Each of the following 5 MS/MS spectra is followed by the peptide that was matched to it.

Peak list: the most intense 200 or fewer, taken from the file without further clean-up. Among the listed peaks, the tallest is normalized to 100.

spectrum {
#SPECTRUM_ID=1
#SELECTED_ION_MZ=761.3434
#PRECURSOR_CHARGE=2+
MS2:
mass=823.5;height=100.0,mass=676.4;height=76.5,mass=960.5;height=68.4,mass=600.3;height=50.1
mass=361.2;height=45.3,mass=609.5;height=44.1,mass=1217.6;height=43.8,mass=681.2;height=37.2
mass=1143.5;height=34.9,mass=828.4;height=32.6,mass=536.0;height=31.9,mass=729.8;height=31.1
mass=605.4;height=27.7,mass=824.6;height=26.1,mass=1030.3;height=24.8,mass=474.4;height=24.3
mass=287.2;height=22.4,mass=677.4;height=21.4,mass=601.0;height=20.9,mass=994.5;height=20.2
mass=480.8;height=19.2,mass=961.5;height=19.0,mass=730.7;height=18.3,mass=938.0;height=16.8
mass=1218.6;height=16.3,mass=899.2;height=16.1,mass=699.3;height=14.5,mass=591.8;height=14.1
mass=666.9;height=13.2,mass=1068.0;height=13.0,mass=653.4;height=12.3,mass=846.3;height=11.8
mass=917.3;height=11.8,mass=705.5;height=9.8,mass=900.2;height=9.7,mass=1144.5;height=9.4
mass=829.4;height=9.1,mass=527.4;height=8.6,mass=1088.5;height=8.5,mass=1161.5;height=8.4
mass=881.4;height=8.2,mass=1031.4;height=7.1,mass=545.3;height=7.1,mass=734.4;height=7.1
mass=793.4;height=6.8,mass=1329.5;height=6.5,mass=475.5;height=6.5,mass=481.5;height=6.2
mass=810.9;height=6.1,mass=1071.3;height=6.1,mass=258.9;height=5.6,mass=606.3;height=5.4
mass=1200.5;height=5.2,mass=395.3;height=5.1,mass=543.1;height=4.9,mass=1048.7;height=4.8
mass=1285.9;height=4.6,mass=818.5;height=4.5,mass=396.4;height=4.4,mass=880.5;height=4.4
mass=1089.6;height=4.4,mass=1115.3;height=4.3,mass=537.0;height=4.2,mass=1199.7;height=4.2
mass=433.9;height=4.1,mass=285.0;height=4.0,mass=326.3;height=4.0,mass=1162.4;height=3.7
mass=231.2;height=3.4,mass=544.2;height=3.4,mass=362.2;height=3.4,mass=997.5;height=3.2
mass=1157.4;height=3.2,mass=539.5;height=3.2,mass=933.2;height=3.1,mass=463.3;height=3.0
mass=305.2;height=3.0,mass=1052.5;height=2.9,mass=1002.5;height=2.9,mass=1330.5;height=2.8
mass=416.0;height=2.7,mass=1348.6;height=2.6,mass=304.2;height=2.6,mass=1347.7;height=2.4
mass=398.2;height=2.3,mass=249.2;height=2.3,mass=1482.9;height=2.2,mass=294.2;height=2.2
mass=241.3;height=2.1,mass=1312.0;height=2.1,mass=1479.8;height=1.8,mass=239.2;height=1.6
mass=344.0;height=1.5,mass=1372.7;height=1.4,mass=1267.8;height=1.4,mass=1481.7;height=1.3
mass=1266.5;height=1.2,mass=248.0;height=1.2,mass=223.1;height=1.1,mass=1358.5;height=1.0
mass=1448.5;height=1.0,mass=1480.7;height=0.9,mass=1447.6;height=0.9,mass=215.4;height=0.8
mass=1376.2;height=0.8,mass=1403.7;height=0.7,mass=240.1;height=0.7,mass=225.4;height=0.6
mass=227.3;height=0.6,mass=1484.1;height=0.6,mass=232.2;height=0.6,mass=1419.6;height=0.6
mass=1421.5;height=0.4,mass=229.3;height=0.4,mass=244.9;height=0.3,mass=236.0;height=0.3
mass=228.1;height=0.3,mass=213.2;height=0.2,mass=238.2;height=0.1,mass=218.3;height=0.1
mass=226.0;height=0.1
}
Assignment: [Acetyl]-FDEQHFAMIGER
Estimated confidence: 90%
Precursor mass error: +0.3 ppm
Intensity explained: 62%
Backbone bonds with an ion: 11 of 11
Protein's organism: Bacillus subtilis
Order not fixed by the main ion series: none
Peak annotations:
b2-H2O or y2-NH3 287.2
y2 304.2
b2 305.2
y3 361.2
y3 13C 362.2
y4 474.4
y4 13C 475.5
y8 2+ 480.8
y9-H2O 2+ 536.0
b4-NH3 545.3
y10-H2O 2+ 600.3
y5 605.4
y5 13C 606.3
y10 2+ 609.5
y11 2+ 666.9
y6 676.4
y6 13C 677.4
b5 699.3
a6 818.5
y7 823.5
y7 13C 824.6
b6-H2O 828.4
y8 960.5
y8 13C 961.5
y9 1088.5
y9 13C 1089.6
b9-H2O 1143.5
b9 1161.5
b9 13C 1162.4
y10-H2O 1199.7
y10 1217.6
b10 1218.6
b11 1347.7

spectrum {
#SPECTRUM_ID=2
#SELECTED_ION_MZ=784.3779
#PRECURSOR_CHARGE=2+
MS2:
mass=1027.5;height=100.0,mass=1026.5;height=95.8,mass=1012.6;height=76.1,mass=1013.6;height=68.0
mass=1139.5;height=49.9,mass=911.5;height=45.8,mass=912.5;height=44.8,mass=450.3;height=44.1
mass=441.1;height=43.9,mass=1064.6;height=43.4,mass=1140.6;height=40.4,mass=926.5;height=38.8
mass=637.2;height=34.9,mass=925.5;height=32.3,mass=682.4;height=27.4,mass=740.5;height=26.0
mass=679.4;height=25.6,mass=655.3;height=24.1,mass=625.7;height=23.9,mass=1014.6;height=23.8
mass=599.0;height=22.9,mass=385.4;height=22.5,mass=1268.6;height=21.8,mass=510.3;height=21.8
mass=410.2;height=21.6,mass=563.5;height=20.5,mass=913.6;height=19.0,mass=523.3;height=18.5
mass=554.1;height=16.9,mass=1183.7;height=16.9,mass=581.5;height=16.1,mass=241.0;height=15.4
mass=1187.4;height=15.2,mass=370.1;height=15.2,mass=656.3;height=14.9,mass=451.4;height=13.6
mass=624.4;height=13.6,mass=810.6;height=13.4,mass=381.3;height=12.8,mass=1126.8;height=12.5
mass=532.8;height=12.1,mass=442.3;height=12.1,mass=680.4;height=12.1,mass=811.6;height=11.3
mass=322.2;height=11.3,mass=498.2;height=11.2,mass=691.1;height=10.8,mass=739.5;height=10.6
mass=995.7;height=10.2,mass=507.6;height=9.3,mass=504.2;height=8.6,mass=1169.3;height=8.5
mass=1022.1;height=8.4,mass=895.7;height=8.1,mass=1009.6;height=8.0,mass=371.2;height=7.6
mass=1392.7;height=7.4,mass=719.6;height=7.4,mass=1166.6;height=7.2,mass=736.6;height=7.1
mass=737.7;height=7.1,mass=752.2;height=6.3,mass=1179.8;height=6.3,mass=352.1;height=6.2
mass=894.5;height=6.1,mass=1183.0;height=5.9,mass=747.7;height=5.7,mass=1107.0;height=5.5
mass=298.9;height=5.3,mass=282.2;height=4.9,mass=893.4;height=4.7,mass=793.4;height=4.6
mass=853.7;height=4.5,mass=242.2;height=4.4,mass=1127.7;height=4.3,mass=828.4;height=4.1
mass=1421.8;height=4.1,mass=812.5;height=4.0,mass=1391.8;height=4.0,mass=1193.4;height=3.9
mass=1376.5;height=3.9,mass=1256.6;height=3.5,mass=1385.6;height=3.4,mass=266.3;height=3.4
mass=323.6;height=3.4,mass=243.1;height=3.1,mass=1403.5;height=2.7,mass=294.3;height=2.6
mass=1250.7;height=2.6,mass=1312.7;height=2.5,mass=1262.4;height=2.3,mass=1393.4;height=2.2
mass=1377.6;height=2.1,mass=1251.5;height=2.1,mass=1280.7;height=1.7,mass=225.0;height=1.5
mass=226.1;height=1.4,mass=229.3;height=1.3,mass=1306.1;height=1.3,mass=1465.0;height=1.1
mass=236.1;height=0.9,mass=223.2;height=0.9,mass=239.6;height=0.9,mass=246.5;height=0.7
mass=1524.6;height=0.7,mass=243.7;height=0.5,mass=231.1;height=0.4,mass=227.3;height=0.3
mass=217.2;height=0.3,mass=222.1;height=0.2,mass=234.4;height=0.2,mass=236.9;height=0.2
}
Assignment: EGLQITDQ[Deamidated]TAESFK
Estimated confidence: 98%
Precursor mass error: -0.1 ppm
Intensity explained: 22%
Backbone bonds with an ion: 8 of 13
Protein's organism: Bacillus subtilis
Order not fixed by the main ion series: E1-L3, Q4-I5, D7-Q8, F13-K14
Peak annotations:
b3-H2O 282.2
y2 294.3
y3 381.3
b4-H2O 410.2
y4 510.3
b5-H2O 523.3
y5 581.5
b6-H2O 624.4
y6 682.4
b7-H2O 739.5
y7-H2O 793.4
y8 926.5
y9-H2O 1009.6
y9 1027.5
b11 1187.4
y11-H2O 1250.7
b12-H2O 1256.6
y11 1268.6

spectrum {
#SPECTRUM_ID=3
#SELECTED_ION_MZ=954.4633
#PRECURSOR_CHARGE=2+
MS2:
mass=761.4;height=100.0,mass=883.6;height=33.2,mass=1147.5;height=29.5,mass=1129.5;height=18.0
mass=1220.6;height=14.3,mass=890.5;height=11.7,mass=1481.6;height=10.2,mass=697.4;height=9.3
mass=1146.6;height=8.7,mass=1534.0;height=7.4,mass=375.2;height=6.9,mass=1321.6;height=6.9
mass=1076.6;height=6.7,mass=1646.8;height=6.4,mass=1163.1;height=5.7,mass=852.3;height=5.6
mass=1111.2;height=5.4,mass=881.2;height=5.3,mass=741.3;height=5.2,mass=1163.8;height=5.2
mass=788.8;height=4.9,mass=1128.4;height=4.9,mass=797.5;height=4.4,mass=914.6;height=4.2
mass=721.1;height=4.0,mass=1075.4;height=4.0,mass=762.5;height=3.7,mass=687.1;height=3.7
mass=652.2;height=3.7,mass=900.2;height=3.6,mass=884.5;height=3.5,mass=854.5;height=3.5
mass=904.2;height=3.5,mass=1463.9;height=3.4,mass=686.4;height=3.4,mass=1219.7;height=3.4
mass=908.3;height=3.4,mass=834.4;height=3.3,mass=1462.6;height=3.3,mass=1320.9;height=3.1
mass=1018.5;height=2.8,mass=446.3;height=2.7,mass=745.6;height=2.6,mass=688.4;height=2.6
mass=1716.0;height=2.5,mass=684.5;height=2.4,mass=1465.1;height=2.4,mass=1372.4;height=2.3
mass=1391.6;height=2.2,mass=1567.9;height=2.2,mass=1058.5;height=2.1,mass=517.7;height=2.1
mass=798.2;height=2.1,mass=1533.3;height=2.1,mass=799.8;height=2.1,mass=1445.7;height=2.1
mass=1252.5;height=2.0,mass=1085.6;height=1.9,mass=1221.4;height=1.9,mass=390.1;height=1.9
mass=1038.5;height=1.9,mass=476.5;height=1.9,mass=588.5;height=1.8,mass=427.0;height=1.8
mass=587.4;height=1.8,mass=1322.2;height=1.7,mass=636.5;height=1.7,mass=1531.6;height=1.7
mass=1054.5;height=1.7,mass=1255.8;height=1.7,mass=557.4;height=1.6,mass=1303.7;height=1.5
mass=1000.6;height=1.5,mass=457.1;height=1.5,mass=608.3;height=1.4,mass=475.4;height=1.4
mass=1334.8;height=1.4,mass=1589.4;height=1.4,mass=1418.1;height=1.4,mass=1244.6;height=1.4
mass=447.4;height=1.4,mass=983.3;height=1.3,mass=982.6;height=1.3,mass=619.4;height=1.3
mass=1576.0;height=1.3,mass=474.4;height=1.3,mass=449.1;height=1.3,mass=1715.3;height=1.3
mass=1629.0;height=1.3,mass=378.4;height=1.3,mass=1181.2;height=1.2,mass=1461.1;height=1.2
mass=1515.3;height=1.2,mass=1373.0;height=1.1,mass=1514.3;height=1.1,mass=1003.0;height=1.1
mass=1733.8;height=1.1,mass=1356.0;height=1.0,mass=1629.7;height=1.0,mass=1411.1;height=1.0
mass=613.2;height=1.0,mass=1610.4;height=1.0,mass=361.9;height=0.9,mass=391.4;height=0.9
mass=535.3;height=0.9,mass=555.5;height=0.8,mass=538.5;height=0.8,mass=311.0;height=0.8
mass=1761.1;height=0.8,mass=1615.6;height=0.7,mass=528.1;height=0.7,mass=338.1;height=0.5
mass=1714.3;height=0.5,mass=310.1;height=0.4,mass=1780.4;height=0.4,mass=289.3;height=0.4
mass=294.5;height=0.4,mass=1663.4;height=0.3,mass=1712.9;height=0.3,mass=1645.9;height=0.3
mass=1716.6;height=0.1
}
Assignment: VTILC[Carbamidomethyl]TGSQ[Deamidated]GEPM[Oxidation]AALSR
Estimated confidence: 95%
Precursor mass error: -0.4 ppm
Intensity explained: 52%
Backbone bonds with an ion: 12 of 17
Protein's organism: Bacillus subtilis
Order not fixed by the main ion series: V1-T2, Q9-G10, P12-M13, S17-R18
Peak annotations:
y3 375.2
y4 446.3
b6 688.4
y14 2+ 741.3
b7 745.6
y7 761.4
y7 13C 762.5
y16 2+ 854.5
y8 890.5
b10 1018.5
y10-H2O 1058.5
y10 1076.6
b11-H2O 1129.5
y11-NH3 1146.6
b11 1147.5
y12 1220.6
y12 13C 1221.4
y13 1321.6
b13 1391.6
b14-NH3 1445.7
b14 1462.6
y14 1481.6
b16 1646.8
b17-H2O 1716.0

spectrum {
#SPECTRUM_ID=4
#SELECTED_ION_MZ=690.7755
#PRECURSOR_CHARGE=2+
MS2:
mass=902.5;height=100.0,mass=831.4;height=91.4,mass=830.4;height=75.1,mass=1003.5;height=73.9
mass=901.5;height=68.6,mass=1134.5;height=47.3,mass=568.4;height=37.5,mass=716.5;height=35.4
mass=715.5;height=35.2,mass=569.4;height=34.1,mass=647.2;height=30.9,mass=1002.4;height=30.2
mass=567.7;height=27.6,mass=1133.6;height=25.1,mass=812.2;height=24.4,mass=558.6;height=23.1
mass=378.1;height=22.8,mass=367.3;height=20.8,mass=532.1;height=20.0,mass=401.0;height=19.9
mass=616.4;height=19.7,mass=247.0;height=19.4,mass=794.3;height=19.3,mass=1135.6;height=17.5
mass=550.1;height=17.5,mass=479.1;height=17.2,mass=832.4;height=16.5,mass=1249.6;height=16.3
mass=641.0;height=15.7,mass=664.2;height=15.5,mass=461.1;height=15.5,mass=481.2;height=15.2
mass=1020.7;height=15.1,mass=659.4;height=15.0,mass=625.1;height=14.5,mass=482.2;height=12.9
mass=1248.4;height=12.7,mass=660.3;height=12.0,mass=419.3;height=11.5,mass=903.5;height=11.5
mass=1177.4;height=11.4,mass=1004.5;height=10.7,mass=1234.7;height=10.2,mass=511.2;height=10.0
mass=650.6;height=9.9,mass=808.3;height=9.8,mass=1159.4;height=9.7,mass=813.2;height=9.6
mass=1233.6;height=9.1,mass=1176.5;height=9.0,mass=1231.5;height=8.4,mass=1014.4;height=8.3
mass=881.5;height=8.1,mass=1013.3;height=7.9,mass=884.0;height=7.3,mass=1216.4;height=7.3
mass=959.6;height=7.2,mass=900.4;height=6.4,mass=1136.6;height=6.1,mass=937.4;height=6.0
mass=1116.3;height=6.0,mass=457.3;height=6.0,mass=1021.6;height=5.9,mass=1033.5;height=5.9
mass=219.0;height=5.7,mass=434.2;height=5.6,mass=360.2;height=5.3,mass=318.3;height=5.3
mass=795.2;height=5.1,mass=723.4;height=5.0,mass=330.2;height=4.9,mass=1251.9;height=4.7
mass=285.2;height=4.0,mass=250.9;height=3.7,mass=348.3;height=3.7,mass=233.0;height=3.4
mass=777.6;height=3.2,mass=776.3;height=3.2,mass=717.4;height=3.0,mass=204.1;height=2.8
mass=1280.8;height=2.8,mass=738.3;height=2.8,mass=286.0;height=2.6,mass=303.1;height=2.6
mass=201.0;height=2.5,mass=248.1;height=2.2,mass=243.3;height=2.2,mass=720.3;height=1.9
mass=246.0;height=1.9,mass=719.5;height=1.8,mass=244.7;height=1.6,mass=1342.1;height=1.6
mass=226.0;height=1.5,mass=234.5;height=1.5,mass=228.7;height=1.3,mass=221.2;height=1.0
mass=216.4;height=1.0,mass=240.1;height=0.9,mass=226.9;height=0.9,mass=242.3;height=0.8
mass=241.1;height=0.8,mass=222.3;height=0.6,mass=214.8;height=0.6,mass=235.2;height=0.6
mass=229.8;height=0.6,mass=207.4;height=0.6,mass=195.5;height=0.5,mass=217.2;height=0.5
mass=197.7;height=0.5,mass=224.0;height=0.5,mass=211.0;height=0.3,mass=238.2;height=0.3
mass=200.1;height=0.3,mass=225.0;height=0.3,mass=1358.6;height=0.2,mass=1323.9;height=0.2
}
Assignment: MDMTADFSN[Deamidated]YGK
Estimated confidence: 95%
Precursor mass error: -0.7 ppm
Intensity explained: 51%
Backbone bonds with an ion: 10 of 11
Protein's organism: Bacillus subtilis
Order not fixed by the main ion series: S8-N9
Peak annotations:
y2 204.1
a2 219.0
b2 247.0
b3-H2O 360.2
y3 367.3
b3 378.1
b4-H2O 461.1
b4 479.1
b5-H2O 532.1
b5 550.1
y10 2+ 567.7
b6-H2O 647.2
y6 716.5
y6 13C 717.4
b7-H2O 794.3
b7-H2O 13C 795.2
b7 812.2
b7 13C 813.2
y7 831.4
y7 13C 832.4
y8 902.5
y8 13C 903.5
y9 1003.5
y9 13C 1004.5
b9 1014.4
y10 1134.5
y10 13C 1135.6
b10-H2O 1159.4
b10 1177.4
b11-H2O 1216.4
y11-H2O 1231.5
b11 1234.7
y11 1249.6

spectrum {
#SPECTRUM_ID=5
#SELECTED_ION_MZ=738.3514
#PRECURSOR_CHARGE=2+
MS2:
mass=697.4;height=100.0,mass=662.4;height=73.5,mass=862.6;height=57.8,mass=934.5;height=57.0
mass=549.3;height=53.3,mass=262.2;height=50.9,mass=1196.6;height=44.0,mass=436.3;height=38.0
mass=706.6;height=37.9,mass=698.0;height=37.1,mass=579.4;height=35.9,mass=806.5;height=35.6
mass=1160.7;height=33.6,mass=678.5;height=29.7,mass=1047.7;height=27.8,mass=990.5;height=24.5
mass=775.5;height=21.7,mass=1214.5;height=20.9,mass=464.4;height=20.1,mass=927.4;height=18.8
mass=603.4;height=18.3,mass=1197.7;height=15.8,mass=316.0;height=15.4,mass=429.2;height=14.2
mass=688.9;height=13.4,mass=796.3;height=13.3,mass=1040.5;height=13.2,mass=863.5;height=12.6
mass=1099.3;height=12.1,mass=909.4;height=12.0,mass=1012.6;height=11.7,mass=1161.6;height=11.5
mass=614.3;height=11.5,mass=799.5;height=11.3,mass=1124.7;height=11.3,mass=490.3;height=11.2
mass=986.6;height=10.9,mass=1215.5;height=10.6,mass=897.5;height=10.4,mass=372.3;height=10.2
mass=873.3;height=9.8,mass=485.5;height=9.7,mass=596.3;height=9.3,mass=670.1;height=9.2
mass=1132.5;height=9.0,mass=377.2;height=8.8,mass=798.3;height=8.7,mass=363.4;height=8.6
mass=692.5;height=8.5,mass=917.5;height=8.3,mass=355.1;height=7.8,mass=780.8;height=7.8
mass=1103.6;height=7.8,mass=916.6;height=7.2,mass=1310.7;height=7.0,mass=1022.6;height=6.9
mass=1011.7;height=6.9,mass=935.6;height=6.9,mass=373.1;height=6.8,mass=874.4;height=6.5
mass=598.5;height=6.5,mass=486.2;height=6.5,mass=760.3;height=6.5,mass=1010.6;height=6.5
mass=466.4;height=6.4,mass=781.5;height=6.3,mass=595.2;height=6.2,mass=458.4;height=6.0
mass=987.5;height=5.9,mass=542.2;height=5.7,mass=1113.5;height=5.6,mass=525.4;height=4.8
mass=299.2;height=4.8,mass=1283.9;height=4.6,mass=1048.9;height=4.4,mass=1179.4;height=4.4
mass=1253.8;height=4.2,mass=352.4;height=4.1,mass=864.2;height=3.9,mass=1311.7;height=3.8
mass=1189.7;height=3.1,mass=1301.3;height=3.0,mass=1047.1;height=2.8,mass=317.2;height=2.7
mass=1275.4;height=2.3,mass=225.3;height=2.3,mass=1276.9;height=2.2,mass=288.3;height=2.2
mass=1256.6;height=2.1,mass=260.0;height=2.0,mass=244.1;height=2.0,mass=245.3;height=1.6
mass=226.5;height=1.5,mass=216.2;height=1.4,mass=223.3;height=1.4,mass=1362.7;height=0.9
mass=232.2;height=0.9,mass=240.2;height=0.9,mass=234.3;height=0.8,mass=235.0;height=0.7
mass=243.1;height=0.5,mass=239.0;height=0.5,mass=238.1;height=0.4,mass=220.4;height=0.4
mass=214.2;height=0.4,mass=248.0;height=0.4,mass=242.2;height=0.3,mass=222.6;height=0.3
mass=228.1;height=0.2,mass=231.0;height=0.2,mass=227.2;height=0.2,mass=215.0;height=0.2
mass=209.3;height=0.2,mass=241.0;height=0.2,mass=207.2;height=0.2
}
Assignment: [Formyl]-HGENFM[Oxidation]ILLDSR
Estimated confidence: 85%
Precursor mass error: +0.5 ppm
Intensity explained: 21%
Backbone bonds with an ion: 9 of 11
Protein's organism: Bacillus subtilis
Order not fixed by the main ion series: F5-M6, S11-R12
Peak annotations:
y2 262.2
y3 377.2
b4 466.4
y4 490.3
b5-H2O 595.2
b5-NH3 596.3
y5 603.4
b6 760.3
b7 873.3
b7 13C 874.4
b8 986.6
b8 13C 987.5
y8 1010.6
b9 1099.3
y9 1124.7
b10-H2O 1196.6
b10-H2O 13C 1197.7
b10 1214.5
b10 13C 1215.5
y10 1253.8
y11 1310.7
y11 13C 1311.7

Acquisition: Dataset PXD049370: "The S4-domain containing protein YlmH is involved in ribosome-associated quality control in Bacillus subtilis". The sample was prepared from Bacillus subtilis subsp. subtilis str. 168. Peptides were generated by digestion with trypsin. The instrument used was Q Exactive Plus. Low-resolution MS/MS; allow 0.5 m/z on fragment masses.